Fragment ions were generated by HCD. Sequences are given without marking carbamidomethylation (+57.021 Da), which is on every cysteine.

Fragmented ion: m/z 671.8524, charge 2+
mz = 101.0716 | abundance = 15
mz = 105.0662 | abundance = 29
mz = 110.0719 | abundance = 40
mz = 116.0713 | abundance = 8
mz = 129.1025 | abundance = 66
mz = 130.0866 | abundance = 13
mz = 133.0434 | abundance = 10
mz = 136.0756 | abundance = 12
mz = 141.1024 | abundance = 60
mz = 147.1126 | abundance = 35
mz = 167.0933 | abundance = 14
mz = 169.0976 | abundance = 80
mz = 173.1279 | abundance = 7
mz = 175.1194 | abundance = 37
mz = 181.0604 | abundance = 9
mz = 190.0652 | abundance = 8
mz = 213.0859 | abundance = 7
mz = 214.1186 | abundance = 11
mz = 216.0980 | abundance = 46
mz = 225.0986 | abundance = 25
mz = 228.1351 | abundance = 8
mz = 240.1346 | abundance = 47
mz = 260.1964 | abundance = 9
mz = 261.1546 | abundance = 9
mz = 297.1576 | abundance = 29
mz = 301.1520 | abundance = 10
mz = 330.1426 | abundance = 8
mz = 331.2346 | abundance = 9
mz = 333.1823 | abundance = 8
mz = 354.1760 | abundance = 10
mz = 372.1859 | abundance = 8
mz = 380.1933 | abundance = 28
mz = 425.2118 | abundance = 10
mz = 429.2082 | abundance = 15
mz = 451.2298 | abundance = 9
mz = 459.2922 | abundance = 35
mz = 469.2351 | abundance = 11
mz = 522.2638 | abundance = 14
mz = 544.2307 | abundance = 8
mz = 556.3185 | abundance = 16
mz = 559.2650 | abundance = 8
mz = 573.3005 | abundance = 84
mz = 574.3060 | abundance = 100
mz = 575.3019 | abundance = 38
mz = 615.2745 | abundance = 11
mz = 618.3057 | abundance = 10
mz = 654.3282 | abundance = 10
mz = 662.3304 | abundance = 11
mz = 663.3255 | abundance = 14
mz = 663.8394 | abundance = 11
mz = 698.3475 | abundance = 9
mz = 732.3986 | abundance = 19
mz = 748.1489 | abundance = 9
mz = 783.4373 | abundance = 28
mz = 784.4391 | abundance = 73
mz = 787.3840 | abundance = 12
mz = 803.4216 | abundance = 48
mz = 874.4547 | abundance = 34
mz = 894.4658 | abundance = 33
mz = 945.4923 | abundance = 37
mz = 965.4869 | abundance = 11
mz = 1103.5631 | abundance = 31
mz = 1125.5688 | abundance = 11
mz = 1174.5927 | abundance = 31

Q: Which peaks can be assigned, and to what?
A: 129.1025 is y_1-18 | 130.0866 is y_1-17 | 141.1024 is a_2 | 147.1126 is y_1 | 169.0976 is b_2 | 214.1186 is int(AAA) | 240.1346 is b_3 | 260.1964 is y_2 | 297.1576 is b_4 | 301.1520 is int(AAGT) | 331.2346 is y_3 | 380.1933 is b_5-18 | 451.2298 is b_6-18 | 459.2922 is y_5 | 469.2351 is b_6 | 522.2638 is b_7-18 | 663.3255 is p-17^2 | 698.3475 is b_9 | 732.3986 is y_8 | 803.4216 is y_9 | 874.4547 is y_10 | 945.4923 is y_11 | 1103.5631 is y_13 | 1174.5927 is y_14

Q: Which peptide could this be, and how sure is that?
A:
1. PAAGTAAASAN(deam)GAAIK, 0.99